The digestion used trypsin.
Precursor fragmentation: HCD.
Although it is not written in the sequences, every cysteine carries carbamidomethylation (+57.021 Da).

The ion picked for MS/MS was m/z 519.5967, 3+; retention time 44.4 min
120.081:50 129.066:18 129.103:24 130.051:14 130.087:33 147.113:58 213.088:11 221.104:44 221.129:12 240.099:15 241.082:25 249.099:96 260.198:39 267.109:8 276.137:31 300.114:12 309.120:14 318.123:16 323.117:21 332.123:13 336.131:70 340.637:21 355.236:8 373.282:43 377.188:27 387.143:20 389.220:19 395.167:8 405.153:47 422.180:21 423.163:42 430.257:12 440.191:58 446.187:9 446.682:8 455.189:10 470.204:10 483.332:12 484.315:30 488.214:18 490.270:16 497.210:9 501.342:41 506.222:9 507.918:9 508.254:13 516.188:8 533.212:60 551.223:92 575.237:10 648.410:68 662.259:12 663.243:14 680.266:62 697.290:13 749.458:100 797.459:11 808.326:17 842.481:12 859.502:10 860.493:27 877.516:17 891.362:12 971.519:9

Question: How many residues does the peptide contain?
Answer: Its length is 13 residues.

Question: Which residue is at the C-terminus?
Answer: Residue: lysine (K).

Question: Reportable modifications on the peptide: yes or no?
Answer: The answer is yes: cyclisation to pyroglutamate on the N-terminus.

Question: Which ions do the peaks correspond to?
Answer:
147.113: y1
260.198: y2
373.282: y3
501.342: y4
648.410: y5
749.458: y6
877.516: y7
249.099: b2
336.131: b3
423.163: b4
551.223: b5
680.266: b6
340.637: b6++
808.326: b7
455.189: b8++
129.103: y1-H2O
130.087: y1-NH3
483.332: y4-H2O
484.315: y4-NH3
859.502: y7-H2O
860.493: y7-NH3
430.257: y7-H2O++
318.123: b3-H2O
405.153: b4-H2O
533.212: b5-H2O
267.109: b5-H2O++
662.259: b6-H2O
663.243: b6-NH3
332.123: b6-NH3++
891.362: b8-H2O
446.187: b8-H2O++
446.682: b8-NH3++
221.104: a2
395.167: a4
276.137: int FQ
355.236: int QLL
389.220: int FQL
440.191: int HSSQ
490.270: int TFQL
120.081: Imm-F

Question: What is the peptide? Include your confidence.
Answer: [Gln->pyro-Glu]-QHSSQEQTFQLLK [0.99]

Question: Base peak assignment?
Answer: What appears at m/z 749.458 is y6, namely the last 6 residues (TFQLLK), charge 1+.

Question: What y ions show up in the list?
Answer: y1, y2, y3, y4, y5, y6 and y7.